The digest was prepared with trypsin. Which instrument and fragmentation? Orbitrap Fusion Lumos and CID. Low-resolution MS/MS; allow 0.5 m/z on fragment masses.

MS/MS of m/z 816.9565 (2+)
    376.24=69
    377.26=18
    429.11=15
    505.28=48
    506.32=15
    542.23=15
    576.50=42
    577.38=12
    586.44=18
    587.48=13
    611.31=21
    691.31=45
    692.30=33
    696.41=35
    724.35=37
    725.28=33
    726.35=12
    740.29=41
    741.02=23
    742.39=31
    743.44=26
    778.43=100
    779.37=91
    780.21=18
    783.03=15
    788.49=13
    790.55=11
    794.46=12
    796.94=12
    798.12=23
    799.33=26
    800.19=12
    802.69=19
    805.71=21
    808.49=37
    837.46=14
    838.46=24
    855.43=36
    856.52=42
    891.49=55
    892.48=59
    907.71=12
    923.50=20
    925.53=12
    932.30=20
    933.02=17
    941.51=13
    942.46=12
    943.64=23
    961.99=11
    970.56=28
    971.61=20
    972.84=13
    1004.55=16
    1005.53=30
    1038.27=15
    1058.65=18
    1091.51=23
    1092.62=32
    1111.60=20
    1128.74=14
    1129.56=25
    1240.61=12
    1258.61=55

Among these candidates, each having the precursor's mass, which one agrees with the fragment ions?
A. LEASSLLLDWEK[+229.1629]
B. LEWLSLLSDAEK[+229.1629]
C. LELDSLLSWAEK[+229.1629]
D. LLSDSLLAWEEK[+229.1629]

The peptide is LEWLSLLSDAEK[+229.1629] (B). Count the b and y ions that match: 5 for A, 14 for B, 4 for C and 7 for D.

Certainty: 0.99
Marked peaks:
m/z 778.43: y5
m/z 376.24: y1
m/z 891.49: y6
m/z 505.28: y2
m/z 691.31: y4
m/z 576.50: y3
m/z 724.35: b6-H2O
m/z 855.43: b7
m/z 742.39: b6
m/z 1091.51: y8
m/z 611.31: b5-H2O
m/z 377.26: y1 isotope
m/z 1004.55: y7
m/z 506.32: y2 isotope
m/z 429.11: b3
m/z 542.23: b4
m/z 837.46: b7-H2O
m/z 577.38: y3 isotope